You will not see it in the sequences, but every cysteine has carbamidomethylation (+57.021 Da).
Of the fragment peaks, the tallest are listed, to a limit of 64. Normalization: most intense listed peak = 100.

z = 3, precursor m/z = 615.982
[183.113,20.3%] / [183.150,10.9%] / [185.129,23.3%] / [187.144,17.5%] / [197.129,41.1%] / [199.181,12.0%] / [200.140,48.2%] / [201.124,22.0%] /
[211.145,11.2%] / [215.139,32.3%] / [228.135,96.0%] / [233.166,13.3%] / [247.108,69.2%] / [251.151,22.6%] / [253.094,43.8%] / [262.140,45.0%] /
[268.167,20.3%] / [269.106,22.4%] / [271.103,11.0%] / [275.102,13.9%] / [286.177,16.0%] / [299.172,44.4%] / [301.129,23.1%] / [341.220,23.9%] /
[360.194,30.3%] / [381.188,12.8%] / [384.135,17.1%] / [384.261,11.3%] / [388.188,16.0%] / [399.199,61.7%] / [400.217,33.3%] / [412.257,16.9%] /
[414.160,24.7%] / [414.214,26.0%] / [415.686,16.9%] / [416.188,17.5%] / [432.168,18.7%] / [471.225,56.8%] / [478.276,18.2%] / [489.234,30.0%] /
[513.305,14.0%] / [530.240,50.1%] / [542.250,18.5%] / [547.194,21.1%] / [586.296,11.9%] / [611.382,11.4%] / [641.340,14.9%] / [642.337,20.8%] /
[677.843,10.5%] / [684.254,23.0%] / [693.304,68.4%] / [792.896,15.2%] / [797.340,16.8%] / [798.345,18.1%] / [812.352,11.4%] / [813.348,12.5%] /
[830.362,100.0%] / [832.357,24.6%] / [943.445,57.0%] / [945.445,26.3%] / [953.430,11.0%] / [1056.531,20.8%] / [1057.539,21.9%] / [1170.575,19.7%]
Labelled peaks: 262.140 is y2; 268.167 is internal-TAL-H2O; 275.102 is b2-NH3; 286.177 is internal-TAL; 299.172 is internal-ALN; 341.220 is internal-LNI; 381.188 is y3-H2O; 384.135 is internal-MHD; 399.199 is y3; 400.217 is internal-TALN; 412.257 is internal-ALNI; 414.214 is internal-IHY; 415.686 is y6²⁺; 416.188 is y6²⁺+i; 432.168 is internal-HYM; 478.276 is internal-NIIH; 530.240 is y4; 547.194 is internal-YMHD; 642.337 is y10²⁺; 693.304 is y5; 812.352 is y6-H2O; 830.362 is y6; 943.445 is y7; 1056.531 is y8; 1057.539 is y8+i; 1170.575 is y9
First choice: QYVTALNIIHYMHDK
Confidence in the match: 99%
Formula: C84H128N22O23S | Calculated mass: 1844.9243 Da | Share of listed intensity explained: 46% | Bond coverage: 9 of 14 | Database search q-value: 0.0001 | Residues the ladder does not order: Q1-A5, D14-K15

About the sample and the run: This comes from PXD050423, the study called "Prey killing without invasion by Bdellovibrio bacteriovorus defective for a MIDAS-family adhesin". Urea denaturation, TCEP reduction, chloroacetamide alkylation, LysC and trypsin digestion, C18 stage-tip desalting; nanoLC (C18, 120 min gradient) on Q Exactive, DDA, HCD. Sample details: organism: Escherichia coli prey with Bdellovibrio bacteriovorus predator; strain: B. bacteriovorus HD100 Δbd0875 on E. coli S17-1; material: empty bdelloplasts enriched by Percoll gradient; genotype: predator deletion of bd0875 (MIDAS adhesin). Protease used: trypsin. These are HCD spectra acquired on Q Exactive.